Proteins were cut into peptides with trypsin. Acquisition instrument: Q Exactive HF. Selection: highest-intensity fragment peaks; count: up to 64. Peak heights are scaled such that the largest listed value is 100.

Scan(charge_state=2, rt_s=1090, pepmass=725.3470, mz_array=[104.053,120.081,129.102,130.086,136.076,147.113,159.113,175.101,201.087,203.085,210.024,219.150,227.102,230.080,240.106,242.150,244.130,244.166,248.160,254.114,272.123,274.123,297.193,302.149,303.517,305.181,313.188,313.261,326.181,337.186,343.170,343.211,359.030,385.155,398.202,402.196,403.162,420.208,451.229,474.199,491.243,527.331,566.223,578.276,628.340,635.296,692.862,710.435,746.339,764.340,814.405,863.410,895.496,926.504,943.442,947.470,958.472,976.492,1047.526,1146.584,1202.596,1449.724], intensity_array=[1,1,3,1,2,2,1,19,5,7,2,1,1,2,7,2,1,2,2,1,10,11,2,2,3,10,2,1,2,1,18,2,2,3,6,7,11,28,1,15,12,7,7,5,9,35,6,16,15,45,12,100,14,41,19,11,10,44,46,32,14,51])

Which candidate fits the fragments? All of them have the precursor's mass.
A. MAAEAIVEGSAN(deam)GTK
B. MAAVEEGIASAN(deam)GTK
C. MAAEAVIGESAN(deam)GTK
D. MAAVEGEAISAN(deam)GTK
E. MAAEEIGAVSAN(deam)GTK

A (MAAEAIVEGSAN(deam)GTK).

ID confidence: 99%
Ion assignments: {"104.053": "imm M", "129.102": "y1-H2O", "130.086": "y1-NH3", "147.113": "y1", "201.087": "internal AE", "203.085": "b2", "248.160": "y2", "254.114": "internal AAE-H2O", "272.123": "internal AAE", "274.123": "b3", "305.181": "y3", "385.155": "b4-H2O", "402.196": "y4-H2O", "403.162": "b4", "420.208": "y4", "474.199": "b5", "491.243": "y5", "578.276": "y6", "635.296": "y7", "746.339": "y8-H2O", "764.340": "y8", "863.410": "y9", "958.472": "y10-H2O", "976.492": "y10", "1047.526": "y11"}